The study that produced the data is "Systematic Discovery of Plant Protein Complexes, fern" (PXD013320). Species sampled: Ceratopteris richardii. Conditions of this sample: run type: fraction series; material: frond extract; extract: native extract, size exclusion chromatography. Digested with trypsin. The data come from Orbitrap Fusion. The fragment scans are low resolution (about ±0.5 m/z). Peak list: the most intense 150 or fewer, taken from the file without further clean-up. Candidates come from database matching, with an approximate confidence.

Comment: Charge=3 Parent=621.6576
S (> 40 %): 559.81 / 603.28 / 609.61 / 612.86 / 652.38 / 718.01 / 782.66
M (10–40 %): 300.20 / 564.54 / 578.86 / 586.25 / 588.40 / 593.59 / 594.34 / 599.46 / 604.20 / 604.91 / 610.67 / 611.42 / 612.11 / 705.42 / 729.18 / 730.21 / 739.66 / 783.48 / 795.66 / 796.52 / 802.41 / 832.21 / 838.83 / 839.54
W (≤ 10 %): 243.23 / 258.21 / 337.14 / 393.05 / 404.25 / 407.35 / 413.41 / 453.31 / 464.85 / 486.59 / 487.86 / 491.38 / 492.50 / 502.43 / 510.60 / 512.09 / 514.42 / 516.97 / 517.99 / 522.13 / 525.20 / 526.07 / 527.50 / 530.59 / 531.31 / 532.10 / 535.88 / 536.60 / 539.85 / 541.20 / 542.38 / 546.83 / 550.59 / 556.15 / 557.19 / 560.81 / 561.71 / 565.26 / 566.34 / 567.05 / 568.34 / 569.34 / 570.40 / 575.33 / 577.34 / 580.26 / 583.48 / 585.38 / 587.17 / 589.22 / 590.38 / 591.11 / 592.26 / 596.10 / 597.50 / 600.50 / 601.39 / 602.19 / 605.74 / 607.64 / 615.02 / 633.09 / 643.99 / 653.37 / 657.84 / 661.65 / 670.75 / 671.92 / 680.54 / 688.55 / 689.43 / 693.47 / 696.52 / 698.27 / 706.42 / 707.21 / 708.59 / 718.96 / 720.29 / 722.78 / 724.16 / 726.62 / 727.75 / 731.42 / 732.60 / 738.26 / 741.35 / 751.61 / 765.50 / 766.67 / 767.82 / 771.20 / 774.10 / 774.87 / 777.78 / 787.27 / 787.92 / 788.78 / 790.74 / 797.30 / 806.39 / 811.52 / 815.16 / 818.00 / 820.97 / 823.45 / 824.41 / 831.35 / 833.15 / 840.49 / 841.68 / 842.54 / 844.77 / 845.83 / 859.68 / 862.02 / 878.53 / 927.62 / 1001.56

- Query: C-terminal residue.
  K, that is, lysine.

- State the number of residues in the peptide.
  It has 17 residues.

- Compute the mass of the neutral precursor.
  By the relation M = (m/z − 1.00728) × 3, M is 1861.951 Da.

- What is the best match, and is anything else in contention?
  DALEMFDSVLGAKPELK - 0.98

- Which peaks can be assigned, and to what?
  782.66,y14++
718.01,y13++
652.38,y12++
559.81,y15+++
838.83,y15++
578.86,y11++
802.41,b15++
300.20,b3
707.21,b6
738.26,b14++

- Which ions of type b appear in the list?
  b3, b6, b14 and b15.